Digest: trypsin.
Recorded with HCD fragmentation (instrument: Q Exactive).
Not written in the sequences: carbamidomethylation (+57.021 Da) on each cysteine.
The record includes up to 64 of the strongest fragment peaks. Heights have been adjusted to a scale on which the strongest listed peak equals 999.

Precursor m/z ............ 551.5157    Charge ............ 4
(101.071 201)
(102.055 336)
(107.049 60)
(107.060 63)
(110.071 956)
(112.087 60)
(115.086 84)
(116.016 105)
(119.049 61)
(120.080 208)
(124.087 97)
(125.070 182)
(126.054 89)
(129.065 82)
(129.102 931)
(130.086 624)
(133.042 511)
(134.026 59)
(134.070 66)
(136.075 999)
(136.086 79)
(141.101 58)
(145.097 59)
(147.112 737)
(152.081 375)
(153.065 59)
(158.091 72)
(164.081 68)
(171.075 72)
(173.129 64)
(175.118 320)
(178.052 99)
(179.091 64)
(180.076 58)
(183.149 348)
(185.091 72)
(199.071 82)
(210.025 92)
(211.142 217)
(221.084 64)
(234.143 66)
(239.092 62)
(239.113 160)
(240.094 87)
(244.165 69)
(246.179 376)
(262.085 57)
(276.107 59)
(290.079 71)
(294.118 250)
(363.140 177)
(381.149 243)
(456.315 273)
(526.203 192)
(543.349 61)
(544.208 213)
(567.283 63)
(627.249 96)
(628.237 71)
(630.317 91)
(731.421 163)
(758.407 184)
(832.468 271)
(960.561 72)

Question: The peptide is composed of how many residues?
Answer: The peptide is 19 residues long.

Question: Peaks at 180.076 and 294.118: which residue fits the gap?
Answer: Measured gap 114.042 versus residue mass 114.043: a match to asparagine (N).

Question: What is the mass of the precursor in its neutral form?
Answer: 2202.034 Da, calculated as (m/z − 1.00728) × 4.

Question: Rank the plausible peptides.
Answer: (+42.01)-HNSYTCEATHKTSTSPIVK
Confidence: highly likely, 90%
Other contenders: none found

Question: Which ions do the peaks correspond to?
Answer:
ion	m/z
y1	147.11
y2	246.18
y4	456.32
y5	543.35
y7	731.42
y8	832.47
y9	960.56
b1	180.08
b2	294.12
b3	381.15
b4	544.21
y1-H2O	129.10
y1-NH3	130.09
b2-H2O	276.11
b3-H2O	363.14
b4-H2O	526.20
b5-H2O	627.25
b5-NH3	628.24
a1	152.08
int PI-CO	183.15
int SP	185.09
int PI	211.14
int TH	239.11
int TC	262.09
int CE	290.08
Imm-E	102.06
Imm-H	110.07
Imm-C(cam)	133.04
Imm-Y	136.08

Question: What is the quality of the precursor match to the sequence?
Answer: Computed m/z 551.5167, giving -1.7 ppm error.